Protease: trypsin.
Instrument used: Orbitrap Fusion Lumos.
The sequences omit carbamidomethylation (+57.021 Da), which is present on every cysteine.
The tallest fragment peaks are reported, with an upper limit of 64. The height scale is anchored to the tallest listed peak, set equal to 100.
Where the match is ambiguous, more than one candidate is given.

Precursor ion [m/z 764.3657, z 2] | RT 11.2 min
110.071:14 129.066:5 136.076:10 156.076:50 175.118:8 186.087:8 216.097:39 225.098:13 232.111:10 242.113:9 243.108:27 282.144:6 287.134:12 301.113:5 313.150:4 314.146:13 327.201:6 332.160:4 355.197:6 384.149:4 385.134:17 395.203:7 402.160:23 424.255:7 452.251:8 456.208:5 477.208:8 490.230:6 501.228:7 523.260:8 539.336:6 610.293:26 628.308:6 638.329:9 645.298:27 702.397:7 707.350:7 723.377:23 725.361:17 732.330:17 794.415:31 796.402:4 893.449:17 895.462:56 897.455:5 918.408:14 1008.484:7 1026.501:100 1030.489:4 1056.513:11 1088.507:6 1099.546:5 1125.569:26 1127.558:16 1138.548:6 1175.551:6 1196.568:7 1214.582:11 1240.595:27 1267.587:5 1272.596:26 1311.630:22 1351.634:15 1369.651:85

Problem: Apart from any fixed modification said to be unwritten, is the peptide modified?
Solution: Negative.

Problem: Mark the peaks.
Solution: y1 (156.076) | y2 (243.108) | y3 (314.146) | y4 (477.208) | y6 (645.298) | y7 (732.330) | y8 (918.408) | y10 (1088.507) | y11 (1175.551) | y12 (1272.596) | y13 (1369.651) | b8 (796.402) | b12 (1214.582) | y2-H2O (225.098) | y13-H2O (1351.634) | b12-H2O (1196.568) | internal PSG (242.113) | internal SPP (282.144) | internal PAY (332.160) | internal PSGL (355.197) | internal PPSGL (452.251) | internal PAYAS (490.230) | internal PSGLWS (628.308) | internal PPSGLW (638.329) | immonium H (110.071) | immonium Y (136.076)

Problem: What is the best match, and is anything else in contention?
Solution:
* ASPPSGLWSPAYASH	0.99

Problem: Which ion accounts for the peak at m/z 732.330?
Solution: m/z 732.330 represents y7, namely the last 7 residues (SPAYASH), charge 1+.

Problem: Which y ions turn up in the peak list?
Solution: y1, y2, y3, y4, y6, y7, y8, y10, y11, y12 and y13.

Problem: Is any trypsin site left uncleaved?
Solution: None.